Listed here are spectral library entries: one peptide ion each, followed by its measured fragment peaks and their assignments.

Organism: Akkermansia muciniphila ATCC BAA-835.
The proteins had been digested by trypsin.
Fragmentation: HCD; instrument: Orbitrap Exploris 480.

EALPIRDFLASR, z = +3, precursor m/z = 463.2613
102.055	22	a1
120.081	36	immonium F
155.081	30	?
173.092	56	a2
175.119	41	y1
183.076	40	b2-H2O
183.149	23	?
201.087	78	b2
241.639	27	?
245.125	13	y2-NH3
262.150	23	y2
301.176	32	?
315.174	20	y3-H2O
333.188	125	y3
357.719	36	?
358.873	171	y9 3+
432.738	61	y7 2+
446.273	53	y4
482.271	30	internal PIRD
489.280	121	y8 2+
494.272	11	?
528.800	33	y9-H2O 2+
529.295	62	y9-NH3 2+
537.806	999	y9 2+
593.340	35	y5
594.347	147	y10 2+
601.345	16	?
629.340	31	internal PIRDF
629.865	47	y11 2+
708.366	26	y6
742.423	19	internal PIRDFL
777.427	30	b7-H2O
813.461	12	?
847.440	15	y7-NH3
900.497	11	?
924.495	23	b8-H2O
Match confidence: secure